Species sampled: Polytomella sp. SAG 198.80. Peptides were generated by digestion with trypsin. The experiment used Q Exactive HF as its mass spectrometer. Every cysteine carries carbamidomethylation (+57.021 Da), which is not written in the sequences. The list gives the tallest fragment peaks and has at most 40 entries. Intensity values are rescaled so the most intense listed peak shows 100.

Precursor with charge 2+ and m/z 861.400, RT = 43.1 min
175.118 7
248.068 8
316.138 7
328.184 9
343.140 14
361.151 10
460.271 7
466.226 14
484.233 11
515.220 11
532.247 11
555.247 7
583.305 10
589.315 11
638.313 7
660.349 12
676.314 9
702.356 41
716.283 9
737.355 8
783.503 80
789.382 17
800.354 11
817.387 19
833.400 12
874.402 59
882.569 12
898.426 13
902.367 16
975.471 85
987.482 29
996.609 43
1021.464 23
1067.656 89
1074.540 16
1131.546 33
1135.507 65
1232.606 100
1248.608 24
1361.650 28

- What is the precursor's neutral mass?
  1720.785 Da, obtained as 2 × (m/z − 1.00728).

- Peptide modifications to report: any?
  Nope.

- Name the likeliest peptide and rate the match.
  CSLETGVWEAEEALK (prob. 0.99)

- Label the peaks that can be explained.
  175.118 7 none
248.068 8 b(2)
316.138 7 none
328.184 9 none
343.140 14 b(3)-H2O
361.151 10 b(3)
460.271 7 y(4)
466.226 14 none
484.233 11 none
515.220 11 none
532.247 11 none
555.247 7 none
583.305 10 none
589.315 11 y(5)
638.313 7 none
660.349 12 y(6)
676.314 9 none
702.356 41 none
716.283 9 none
737.355 8 none
783.503 80 none
789.382 17 none
800.354 11 none
817.387 19 none
833.400 12 none
874.402 59 none
882.569 12 none
898.426 13 none
902.367 16 none
975.471 85 y(8)
987.482 29 none
996.609 43 none
1021.464 23 none
1067.656 89 none
1074.540 16 y(9)
1131.546 33 none
1135.507 65 none
1232.606 100 y(11)
1248.608 24 none
1361.650 28 y(12)